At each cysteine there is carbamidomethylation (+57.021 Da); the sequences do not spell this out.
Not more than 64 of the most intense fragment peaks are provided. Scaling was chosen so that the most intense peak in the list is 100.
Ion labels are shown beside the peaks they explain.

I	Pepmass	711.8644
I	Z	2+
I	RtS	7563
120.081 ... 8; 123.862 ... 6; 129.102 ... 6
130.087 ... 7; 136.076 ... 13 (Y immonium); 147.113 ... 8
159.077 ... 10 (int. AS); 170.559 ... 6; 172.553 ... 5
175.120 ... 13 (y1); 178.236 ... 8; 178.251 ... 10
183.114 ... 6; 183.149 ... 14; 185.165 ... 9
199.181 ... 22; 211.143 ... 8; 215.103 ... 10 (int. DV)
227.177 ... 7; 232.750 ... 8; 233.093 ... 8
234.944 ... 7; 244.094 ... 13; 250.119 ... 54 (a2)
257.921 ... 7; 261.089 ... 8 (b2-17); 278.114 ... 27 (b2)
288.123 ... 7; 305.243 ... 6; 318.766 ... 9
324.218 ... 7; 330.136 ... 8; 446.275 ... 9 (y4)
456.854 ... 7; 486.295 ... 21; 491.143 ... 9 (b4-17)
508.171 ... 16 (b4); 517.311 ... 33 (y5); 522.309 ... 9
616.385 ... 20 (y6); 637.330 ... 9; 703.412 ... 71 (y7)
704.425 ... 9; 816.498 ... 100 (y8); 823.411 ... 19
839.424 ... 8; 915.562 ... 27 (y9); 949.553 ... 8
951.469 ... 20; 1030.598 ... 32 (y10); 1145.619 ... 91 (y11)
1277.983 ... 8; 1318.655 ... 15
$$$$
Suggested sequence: NYDDVLSVAASIR
Reliability: almost certain
Precursor mass error: -0.6 ppm
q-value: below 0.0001
Residues whose order the peaks leave open: N1-Y2, A10-I12

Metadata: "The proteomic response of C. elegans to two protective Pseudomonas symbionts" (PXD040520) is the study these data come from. Source organism: Caenorhabditis elegans. Recorded for this sample: material: whole body; genotype: wild type; treatment: Escherichia coli OP50 (control); time: 12 h post L4 (young adult); medium: peptone-free medium plates. Proteolysis: trypsin. The instrument was Orbitrap Fusion Lumos, and the fragmentation method was HCD.